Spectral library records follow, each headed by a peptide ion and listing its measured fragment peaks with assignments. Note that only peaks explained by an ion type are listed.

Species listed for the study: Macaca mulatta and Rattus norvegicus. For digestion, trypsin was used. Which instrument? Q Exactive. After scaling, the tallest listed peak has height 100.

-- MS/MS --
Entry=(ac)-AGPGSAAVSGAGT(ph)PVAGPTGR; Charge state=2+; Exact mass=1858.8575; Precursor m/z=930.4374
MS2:
[155.081,8] internal-GP
[175.119,15] y1
[212.101,8] internal-GPG
[268.128,13] b3
[325.150,31] b4
[384.189,14] a5
[394.171,20] b5-H2O
[412.181,16] b5
[430.238,9] y4
[465.207,55] b6-H2O
[483.217,36] b6
[487.261,53] y5
[536.245,10] b7-H2O
[554.256,57] b7
[558.299,34] y6
[653.320,15] b8
[754.419,100] y8
[894.476,20] y10-H3PO4
[992.451,11] y10
[1022.535,27] y12-H3PO4
[1063.491,5] y11
[1109.569,44] y13-H3PO4
[1120.518,16] y12
[1207.550,37] y13
[1279.662,10] y15-H3PO4
[1306.615,13] y14
[1377.650,16] y15
Probability: 0.99

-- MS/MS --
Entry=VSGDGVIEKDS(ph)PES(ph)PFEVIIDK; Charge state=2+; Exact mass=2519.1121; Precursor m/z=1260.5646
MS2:
[213.158,10] internal-VI
[226.116,18] b3-H2O
[227.101,10] internal-PE
[244.128,20] b3
[262.138,82] y2
[342.199,10] internal-VIE
[359.153,12] b4
[374.167,17] internal-PFE
[375.221,100] y3
[388.179,16] a5
[398.163,22] b5-H2O
[416.174,35] b5
[473.236,19] internal-PFEV
[487.248,27] a6
[488.304,87] y4
[497.233,20] b6-H2O
[515.242,35] b6
[586.319,17] internal-PFEVI
[587.374,58] y5
[600.330,12] a7
[628.328,24] b7
[716.418,21] y6
[757.368,18] b8
[885.464,11] b9
[918.386,14] b17-H3PO4(2+)
[954.443,12] y16-H3PO4(2+)
[960.532,96] y8
[982.480,23] b10-H2O
[1000.487,41] b10
[1029.551,22] y9-H3PO4
[1032.499,16] y18-H3PO4(2+)
[1069.509,72] b11-H3PO4
[1109.513,11] y9-H2O
[1127.529,21] y9
[1167.494,14] b11
[1211.567,50] precursor-H3PO4(2+)
[1255.647,46] y11-H3PO4
[1295.610,14] b13-H3PO4
[1353.629,39] y11
[1393.584,13] b13
[1422.642,21] y12-H3PO4
[1462.598,37] b14-H3PO4
[1537.666,14] y13-H3PO4
[1665.761,13] y14-H3PO4
Probability: 0.99